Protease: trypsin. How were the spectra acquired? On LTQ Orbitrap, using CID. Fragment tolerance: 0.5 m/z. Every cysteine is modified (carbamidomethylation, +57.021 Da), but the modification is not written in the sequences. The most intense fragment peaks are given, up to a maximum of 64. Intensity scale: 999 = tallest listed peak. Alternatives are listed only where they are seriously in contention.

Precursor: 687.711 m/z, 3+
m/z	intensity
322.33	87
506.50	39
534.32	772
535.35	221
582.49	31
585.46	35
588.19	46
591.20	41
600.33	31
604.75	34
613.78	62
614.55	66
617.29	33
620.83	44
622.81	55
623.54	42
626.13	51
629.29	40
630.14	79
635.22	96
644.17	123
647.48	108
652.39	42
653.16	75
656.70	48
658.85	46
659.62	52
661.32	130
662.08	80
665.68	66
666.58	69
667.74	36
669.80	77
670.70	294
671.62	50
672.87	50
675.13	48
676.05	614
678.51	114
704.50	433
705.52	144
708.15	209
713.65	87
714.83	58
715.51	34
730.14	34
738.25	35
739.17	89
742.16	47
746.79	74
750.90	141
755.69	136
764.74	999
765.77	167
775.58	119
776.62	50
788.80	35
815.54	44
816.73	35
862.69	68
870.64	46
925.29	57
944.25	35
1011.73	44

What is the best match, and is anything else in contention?
KVICLVGAGISTSAGIPDFR, probability 99%

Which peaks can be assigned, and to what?
322.33 [y2] | 506.50 [b10^2+] | 534.32 [y4] | 535.35 [y4 13C] | 582.49 [y11^2+] | 614.55 [b5] | 635.22 [b13-H2O^2+] | 644.17 [b13^2+] | 647.48 [y5] | 670.70 [b14-H2O^2+] | 675.13 [y14^2+] | 704.50 [y6] | 705.52 [y6 13C] | 708.15 [b15^2+] | 713.65 [b6] | 755.69 [b16-H2O^2+] | 764.74 [b16^2+] | 775.58 [y7] | 776.62 [y7 13C] | 944.25 [b19^2+] | 1011.73 [b10]

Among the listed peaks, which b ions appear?
b5, b6, b10, b13, b15, b16 and b19.

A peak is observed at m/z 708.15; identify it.
m/z 708.15 is assigned as b15^2+, that is, the first 15 residues (KVICLVGAGISTSAG), charge 2+.

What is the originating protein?
NAD-dependent protein deacetylase sirtuin-2 (Sirt2, Q8VDQ8), residues 78 to 97.